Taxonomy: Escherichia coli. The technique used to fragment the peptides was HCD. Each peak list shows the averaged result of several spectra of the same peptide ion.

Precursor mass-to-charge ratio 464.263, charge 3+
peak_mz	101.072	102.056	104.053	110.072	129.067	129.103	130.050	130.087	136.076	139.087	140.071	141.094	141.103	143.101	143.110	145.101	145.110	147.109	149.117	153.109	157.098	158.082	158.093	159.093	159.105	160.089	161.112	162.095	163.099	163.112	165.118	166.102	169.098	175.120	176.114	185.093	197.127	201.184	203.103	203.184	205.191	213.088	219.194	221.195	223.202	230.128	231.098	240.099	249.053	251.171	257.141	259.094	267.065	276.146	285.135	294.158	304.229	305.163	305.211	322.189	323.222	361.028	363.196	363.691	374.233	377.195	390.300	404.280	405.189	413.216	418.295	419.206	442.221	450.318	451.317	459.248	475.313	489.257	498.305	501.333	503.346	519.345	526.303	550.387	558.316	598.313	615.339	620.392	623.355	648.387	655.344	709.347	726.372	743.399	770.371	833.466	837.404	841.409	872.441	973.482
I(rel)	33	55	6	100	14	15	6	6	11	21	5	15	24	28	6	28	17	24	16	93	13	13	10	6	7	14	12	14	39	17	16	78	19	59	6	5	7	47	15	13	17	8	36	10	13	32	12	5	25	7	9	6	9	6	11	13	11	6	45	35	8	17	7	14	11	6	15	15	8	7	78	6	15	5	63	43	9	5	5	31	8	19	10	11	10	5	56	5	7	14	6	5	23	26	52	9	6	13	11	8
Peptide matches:
1) (+304.21)-ITEQGVHFR (99%)
PTMs: an iTRAQ 8-plex tag on the N-terminus
Chemical formula: C55[13C]7H99N18[15N]O17
Protein match: Queuine tRNA-ribosyltransferase (tgt, P0A847)
Order not fixed by the main ion series: none
Peak labels: immonium Q = 101.072, immonium E = 102.056, immonium H = 110.072, y1-NH3 = 158.093, y1 = 175.120, y3++ = 230.128, GVH internal = 294.158, y2-NH3 = 305.163, cleaved tag = 305.211, y2 = 322.189, y6-NH3++ = 363.691, a1 = 390.300, b1 = 418.295, y3-NH3 = 442.221, y3 = 459.248, b2-H2O = 501.333, b2 = 519.345, b7-H2O++ = 526.303, y4 = 558.316, y5-NH3 = 598.313, y5 = 615.339, a3 = 620.392, b3 = 648.387, y6-NH3 = 726.372, y6 = 743.399, b5 = 833.466, y7 = 872.441, y8 = 973.482